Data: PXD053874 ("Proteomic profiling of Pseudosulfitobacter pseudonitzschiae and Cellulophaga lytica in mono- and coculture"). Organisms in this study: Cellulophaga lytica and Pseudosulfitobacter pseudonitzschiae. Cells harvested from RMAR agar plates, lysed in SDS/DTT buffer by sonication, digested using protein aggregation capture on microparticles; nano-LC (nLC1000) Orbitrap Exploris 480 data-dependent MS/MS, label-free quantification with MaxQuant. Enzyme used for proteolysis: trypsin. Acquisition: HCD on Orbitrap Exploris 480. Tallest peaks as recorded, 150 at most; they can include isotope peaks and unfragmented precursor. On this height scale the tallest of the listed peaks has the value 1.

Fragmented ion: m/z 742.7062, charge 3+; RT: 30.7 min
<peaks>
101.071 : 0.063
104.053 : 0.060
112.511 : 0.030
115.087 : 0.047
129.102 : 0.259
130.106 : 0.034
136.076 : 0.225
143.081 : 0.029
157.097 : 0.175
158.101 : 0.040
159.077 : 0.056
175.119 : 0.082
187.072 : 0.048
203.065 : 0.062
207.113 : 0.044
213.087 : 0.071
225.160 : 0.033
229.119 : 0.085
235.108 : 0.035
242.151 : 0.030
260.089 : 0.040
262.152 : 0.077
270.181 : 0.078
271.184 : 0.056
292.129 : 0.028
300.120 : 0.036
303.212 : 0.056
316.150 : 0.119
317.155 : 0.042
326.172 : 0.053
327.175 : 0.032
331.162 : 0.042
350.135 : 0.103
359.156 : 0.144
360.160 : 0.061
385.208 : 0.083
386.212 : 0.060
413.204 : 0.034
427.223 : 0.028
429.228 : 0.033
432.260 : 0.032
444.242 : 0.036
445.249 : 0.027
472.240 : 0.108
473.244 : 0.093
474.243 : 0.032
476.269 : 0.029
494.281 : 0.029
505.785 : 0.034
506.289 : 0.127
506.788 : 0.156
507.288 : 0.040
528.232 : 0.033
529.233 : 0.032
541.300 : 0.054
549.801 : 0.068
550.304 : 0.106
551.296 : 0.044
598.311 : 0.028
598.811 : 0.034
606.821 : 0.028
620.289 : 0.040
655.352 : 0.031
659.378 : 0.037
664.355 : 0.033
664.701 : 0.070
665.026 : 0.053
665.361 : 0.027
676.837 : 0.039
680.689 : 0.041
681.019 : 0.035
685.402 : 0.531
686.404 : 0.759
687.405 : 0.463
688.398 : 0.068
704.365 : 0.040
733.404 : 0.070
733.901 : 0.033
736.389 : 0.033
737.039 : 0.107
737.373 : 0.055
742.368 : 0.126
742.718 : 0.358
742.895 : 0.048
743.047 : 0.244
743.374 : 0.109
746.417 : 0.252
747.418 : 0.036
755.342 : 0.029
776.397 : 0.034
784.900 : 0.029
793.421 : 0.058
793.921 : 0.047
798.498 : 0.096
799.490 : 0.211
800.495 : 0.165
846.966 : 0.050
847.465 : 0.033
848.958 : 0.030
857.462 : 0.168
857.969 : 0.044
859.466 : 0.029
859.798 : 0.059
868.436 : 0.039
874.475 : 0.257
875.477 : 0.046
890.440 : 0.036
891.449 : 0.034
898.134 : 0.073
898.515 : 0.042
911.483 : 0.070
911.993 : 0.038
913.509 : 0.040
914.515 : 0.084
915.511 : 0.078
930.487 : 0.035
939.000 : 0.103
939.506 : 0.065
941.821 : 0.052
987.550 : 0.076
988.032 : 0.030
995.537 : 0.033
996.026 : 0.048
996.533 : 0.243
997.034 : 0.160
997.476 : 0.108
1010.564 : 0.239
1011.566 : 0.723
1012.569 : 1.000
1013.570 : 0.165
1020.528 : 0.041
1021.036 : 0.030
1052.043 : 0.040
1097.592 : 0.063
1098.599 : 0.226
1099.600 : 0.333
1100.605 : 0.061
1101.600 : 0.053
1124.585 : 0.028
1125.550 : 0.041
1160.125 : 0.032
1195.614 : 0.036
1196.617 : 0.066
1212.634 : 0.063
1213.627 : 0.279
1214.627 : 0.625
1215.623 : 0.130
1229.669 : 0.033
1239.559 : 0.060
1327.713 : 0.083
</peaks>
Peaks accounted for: 175.119 (y1 +R); 303.212 (y2 +K); 432.260 (y3 +E); 659.378 (y5 +NL); 746.417 (y6 +S); 874.475 (y7 +Q); 987.550 (y8 +L); 494.281 (y8++); 551.296 (y9++ +N); 1229.669 (y10 +Q); 736.389 (y12++ +LE); 793.421 (y13++ +N); 857.462 (y14++ +K); 939.000 (y15++ +Y); 1020.528 (y16++ +Y); 680.689 (y16+++); 704.365 (y17+++ +A); 187.072 (b2 +DA); 350.135 (b3 +Y); 755.342 (b6 +YKN); 868.436 (b7 +L); 997.476 (b8 +E); 1239.559 (b10 +QN); 620.289 (b10++); 676.837 (b11++ +L); 429.228 (y7-NH3++); 1212.634 (y10-NH3); 606.821 (y10-NH3++); 784.900 (y13-NH3++); 848.958 (y14-NH3++); 930.487 (y15-NH3++); 159.077 (a2); 737.039 (p-NH3+++); 101.071 (immonium Q); 136.076 (immonium Y); 681.019 (y16+++ isotope); 737.373 (p-NH3+++ isotope); 747.418 (y6 isotope); 793.921 (y13++ isotope); 857.969 (y14++ isotope); 875.477 (y7 isotope); 939.506 (y15++ isotope); 1021.036 (y16++ isotope)
Suggested sequence: DAYYKNLEQNLQSNLEKR
Match probability: 90%
PTMs: none
Theoretical neutral mass: 2225.1077 Da
Intensity explained: 19%
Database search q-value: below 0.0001
Protein: Chromosome segregation protein (Celly_2408, F0RHF9)
Observed mass: 2225.097 Da
Order not shown by the fragments: N14-L15